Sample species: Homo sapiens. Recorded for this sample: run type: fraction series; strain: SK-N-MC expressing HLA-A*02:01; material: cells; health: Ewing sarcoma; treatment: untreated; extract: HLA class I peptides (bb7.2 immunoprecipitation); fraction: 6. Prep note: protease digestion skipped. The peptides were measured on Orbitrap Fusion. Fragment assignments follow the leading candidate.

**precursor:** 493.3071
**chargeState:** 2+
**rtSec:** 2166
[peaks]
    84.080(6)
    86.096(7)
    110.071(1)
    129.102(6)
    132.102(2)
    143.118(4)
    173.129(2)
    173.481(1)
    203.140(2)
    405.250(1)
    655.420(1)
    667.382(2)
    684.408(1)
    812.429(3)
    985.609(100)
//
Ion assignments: 132.102 = y1, 203.140 = y2, 655.420 = b6, 143.118 = a2, 985.609 = precursor, 84.080 = K-NH3 immonium, 86.096 = L/I immonium
Best candidate: GLKKEVQAL
Probability: 90%
Lower-ranked matches: KIKQADVAL, 5%
Formula: C44H80N12O13 | Explained intensity: 88% | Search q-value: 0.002 | Taxon: Homo sapiens | Observed mass: 984.600 Da